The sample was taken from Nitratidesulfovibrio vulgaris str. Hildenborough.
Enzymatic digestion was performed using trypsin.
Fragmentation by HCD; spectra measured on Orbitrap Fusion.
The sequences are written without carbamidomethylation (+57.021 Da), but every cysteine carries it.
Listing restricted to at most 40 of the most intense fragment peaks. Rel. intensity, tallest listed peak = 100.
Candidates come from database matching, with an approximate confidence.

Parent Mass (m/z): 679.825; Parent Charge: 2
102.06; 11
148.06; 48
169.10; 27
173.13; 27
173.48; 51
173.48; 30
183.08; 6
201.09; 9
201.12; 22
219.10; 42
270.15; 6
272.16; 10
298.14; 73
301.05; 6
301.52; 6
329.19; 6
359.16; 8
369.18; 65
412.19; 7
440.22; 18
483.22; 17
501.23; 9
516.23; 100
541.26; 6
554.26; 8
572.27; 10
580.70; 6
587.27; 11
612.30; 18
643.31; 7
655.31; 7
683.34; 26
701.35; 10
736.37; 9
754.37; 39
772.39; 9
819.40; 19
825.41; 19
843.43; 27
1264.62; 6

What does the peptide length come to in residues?
A total of 15 residues.

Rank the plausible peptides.
1. TVAASEAAAAPAEAE	very strong, 99%

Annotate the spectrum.
Imm-E (102.06), y1 (148.06), internal AP (169.10), a2 (173.13), y2-H2O (201.09), b2 (201.12), y2 (219.10), b3 (272.16), internal PAE (298.14), internal VAAS (329.19), internal AASE (359.16), internal APAE (369.18), y5 (516.23), b6-H2O (541.26), y6 (587.27), b7-H2O (612.30), b8-H2O (683.34), b8 (701.35), b9-H2O (754.37), b9 (772.39), b10-H2O (825.41), b10 (843.43)